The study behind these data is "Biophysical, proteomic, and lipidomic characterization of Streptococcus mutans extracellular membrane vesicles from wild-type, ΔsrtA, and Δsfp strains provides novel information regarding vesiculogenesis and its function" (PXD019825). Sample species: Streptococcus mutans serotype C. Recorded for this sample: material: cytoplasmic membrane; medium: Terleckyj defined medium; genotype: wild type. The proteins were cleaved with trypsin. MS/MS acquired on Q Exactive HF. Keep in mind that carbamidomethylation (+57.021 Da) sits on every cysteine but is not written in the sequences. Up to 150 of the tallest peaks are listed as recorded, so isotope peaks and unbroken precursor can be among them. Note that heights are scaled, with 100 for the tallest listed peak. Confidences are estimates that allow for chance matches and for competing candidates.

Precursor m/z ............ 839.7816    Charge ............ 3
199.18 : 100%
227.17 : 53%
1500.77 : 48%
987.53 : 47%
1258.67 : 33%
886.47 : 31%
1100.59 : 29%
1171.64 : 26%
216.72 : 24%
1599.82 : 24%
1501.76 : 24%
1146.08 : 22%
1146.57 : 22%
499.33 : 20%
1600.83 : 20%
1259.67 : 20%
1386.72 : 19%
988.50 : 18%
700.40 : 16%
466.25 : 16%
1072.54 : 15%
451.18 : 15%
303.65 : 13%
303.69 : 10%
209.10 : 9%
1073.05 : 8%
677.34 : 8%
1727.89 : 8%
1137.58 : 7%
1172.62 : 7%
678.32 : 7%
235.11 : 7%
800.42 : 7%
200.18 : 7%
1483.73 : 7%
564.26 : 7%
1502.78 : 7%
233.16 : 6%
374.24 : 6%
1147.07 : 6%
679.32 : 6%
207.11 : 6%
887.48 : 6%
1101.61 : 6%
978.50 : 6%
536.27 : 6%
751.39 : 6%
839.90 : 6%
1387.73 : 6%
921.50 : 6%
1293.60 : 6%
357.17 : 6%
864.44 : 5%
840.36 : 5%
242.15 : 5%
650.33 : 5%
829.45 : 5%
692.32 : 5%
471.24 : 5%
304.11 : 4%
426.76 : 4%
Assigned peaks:
m/z 199.18: a2
m/z 200.18: a2 13C
m/z 207.11: internal FS-28
m/z 227.17: b2
m/z 235.11: internal FS
m/z 242.15: internal LQ
m/z 304.11: internal STD
m/z 357.17: internal DLQ
m/z 374.24: b3
m/z 451.18: internal FSTD
m/z 499.33: y4
m/z 677.34: b6
m/z 700.40: y6
m/z 800.42: y15^2+
m/z 829.45: y7
m/z 864.44: y16^2+
m/z 886.47: y8
m/z 887.48: y8 13C
m/z 978.50: y18^2+
m/z 987.53: y9
m/z 1072.54: y20^2+
m/z 1073.05: y20^2+ 13C
m/z 1100.59: y10
m/z 1137.58: y21-17^2+
m/z 1146.08: y21^2+
m/z 1146.57: y21^2+ 13C
m/z 1147.07: y21^2+ 13C2
m/z 1171.64: y11
m/z 1258.67: y12
m/z 1259.67: y12 13C
m/z 1386.72: y13
m/z 1387.73: y13 13C
m/z 1483.73: y14-17
m/z 1500.77: y14
m/z 1599.82: y15
m/z 1600.83: y15 13C
m/z 1727.89: y16
Interpretation: IIFSTDLQVNQSALTGESNPVRK (confidence 0.99)
Chemical formula: C109H181N31O37
Bonds covered: 16 of 22
Protein match: Cation-transporting P-type ATPase (IGS65_000915, A0AAX1K2Q8)
Residues: 160-182
Protein's organism: Streptococcus mutans
Neutral mass: 2516.323 Da
Order taken from the database: S4-T5, S18-N19, P20-K23